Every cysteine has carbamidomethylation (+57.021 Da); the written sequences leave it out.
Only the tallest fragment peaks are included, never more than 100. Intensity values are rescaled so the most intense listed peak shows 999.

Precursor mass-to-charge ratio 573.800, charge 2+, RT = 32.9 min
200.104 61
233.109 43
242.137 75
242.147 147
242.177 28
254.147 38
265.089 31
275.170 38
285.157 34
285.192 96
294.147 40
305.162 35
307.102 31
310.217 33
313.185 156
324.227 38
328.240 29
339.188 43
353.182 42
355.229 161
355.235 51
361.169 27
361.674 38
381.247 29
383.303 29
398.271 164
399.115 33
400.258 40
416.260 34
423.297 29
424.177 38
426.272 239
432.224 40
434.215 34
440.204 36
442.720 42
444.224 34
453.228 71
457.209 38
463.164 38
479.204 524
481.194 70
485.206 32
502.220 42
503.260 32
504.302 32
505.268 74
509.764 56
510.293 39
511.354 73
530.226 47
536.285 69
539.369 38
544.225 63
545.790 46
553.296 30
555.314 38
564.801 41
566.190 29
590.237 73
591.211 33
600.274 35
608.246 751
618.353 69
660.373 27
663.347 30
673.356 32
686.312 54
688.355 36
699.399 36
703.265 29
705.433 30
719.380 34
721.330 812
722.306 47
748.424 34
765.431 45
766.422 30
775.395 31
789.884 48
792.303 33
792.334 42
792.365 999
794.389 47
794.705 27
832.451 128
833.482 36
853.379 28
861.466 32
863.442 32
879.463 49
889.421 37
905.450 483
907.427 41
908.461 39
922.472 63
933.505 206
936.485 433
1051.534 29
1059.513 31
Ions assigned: b3 242.147; b4 355.235; y6++ 361.169; b5 426.272; y8-H2O++ 444.224; y8++ 453.228; y4 479.204; y9++ 509.764; y10-H2O++ 536.285; prec-H2O++ 564.801; y5-H2O 590.237; y5-NH3 591.211; y5 608.246; y6 721.330; y7 792.365; y8 905.450
Interpretation: GALLALEGSCR
Confidence: 99%
Calculated mass: 1145.5863 Da; Bond coverage: 6 of 10; Source protein: Porphobilinogen deaminase (hemC, B8GXG1); Protein positions: 243-253; Organism: Caulobacter vibrioides; Observed mass: 1145.585 Da; Order not fixed by the main ion series: G1-A2, G8-R11

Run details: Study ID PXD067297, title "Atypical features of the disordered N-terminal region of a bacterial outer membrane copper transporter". The sample material stems from Caulobacter vibrioides NA1000. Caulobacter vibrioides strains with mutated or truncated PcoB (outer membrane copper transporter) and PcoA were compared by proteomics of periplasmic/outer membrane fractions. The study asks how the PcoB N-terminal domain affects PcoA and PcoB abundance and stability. The sample: strain: NA1000; medium: PYE. The proteins underwent trypsin digestion. MS instrument: timsTOF Pro.